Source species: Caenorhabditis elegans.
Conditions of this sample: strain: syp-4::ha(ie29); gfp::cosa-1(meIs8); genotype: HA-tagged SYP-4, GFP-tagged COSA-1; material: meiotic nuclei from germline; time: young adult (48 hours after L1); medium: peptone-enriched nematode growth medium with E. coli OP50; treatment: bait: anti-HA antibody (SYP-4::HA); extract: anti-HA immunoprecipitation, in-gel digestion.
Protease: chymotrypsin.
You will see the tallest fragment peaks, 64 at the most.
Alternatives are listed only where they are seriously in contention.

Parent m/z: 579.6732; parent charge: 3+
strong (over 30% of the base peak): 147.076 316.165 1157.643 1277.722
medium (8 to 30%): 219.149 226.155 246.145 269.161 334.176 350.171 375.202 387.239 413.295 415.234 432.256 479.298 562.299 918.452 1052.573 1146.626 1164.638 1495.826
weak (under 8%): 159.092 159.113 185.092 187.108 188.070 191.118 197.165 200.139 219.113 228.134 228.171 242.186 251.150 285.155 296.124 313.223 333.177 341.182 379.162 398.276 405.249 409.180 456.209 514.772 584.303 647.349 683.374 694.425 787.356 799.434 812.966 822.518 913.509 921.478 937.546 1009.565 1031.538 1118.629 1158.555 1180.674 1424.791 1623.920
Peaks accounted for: [(316.165, "int. AFP"), (1277.722, "y11"), (269.161, "y2"), (1495.826, "y13"), (479.298, "y4"), (1052.573, "y9"), (694.425, "y6"), (313.223, "b3"), (1424.791, "y12"), (456.209, "int. PKDD"), (1180.674, "y10"), (242.186, "b2"), (251.150, "y2-H2O"), (822.518, "y7"), (1623.920, "y14"), (341.182, "int. PKD"), (937.546, "y8"), (584.303, "int. PKDDK")]
Possible peptides: {"IKAFPKDDKSKPIHL": "firm"}
Mods: none; Error: -0.4 ppm; Matched intensity: 29%; Bonds covered: 11 of 14; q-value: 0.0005; Protein match: Large ribosomal subunit protein uL3 (rpl-3, P50880); Protein's organism: Caenorhabditis elegans; Precursor neutral mass: 1735.998 Da; Peptide ends: one end was not made by the enzyme; Order not fixed by the main ion series: S10-K11, P12-I13, H14-L15